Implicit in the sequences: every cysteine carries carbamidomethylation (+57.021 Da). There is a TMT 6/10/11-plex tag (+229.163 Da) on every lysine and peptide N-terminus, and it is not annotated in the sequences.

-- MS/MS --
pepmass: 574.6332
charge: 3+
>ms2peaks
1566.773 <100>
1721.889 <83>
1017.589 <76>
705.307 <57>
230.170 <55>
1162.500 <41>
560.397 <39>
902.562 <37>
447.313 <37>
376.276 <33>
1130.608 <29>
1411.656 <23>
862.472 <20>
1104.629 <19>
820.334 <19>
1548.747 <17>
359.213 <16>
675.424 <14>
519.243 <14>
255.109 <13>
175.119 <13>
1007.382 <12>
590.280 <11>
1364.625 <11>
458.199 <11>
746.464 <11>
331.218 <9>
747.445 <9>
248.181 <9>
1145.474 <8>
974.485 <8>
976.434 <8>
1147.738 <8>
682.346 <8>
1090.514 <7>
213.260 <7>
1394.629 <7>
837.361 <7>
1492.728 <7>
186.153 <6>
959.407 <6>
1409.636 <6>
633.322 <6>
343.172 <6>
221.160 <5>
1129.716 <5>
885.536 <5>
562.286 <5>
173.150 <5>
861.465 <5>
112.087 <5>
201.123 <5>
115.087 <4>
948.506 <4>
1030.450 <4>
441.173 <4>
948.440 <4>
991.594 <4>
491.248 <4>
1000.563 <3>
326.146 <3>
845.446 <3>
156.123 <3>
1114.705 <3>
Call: ECADDRADLAK
Assignment confidence: 0.99
Molecular formula: C65[13C]8H122N18[15N]2O25S
Theoretical neutral mass: 1720.8820 Da
Cleavages seen: 10 of 10
Order not fixed by the main ion series: none
Fragment annotation: 112.09 imm. R-17, 230.17 whole tag, 331.22 a1, 343.17 int. DRA, 359.21 b1, 376.28 y1, 447.31 y2, 458.20 int. ADDR, 491.25 a2, 519.24 b2, 560.40 y3, 562.29 a3, 590.28 b3, 675.42 y4, 682.35 y10^2, 705.31 b4, 746.46 y5, 820.33 b5, 885.54 y6-17, 902.56 y6, 948.44 a6, 959.41 b6-17, 976.43 b6, 1000.56 y7-17, 1017.59 y7, 1030.45 b7-17, 1145.47 b8-17, 1162.50 b8, 1721.89 precursor

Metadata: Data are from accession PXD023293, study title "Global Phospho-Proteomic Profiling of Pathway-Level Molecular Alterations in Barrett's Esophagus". Origin (species): Homo sapiens. Sample conditions: material: esophageal biopsy; multiplexed: Barrett's esophagus, paired adjacent normal and non-Barrett's control biopsies. The enzyme used for digestion was trypsin. Spectra from Q Exactive HF-X. Multiply charged fragments may be listed at their singly charged m/z, since the data were charge-deconvoluted.